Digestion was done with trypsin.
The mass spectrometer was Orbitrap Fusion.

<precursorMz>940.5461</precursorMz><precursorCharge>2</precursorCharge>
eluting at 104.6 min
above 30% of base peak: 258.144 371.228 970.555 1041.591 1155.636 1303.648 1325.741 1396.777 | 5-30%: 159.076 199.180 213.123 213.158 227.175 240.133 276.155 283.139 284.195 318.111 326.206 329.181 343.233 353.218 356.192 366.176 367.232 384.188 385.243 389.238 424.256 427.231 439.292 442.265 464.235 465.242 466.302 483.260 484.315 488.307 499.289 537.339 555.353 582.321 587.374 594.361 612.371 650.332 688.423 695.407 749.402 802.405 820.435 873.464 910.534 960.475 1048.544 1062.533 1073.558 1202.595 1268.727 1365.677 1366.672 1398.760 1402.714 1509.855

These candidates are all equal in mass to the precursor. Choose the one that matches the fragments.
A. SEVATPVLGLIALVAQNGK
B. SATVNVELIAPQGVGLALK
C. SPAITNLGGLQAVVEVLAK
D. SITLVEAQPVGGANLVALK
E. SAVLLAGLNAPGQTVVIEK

Answer: E

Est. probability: 99%
Assigned peaks:
b2: 159.08
internal LL-CO: 199.18
internal VL: 213.16
internal LL: 227.18
b3-H2O: 240.13
b3: 258.14
y2: 276.16
internal NAP: 283.14
internal AVL: 284.20
internal QTV: 329.18
a4: 343.23
b4-H2O: 353.22
internal AGLN: 356.19
b4: 371.23
internal PGQT: 384.19
y3: 389.24
b5-H2O: 466.30
b5: 484.32
y4: 488.31
b6-H2O: 537.34
b6: 555.35
internal PGQTVV: 582.32
y5: 587.37
b7-H2O: 594.36
b7: 612.37
y6: 688.42
b10: 910.53
y9: 970.56
y10: 1041.59
y11: 1155.64
y12: 1268.73
y13: 1325.74
y14: 1396.78
y15: 1509.86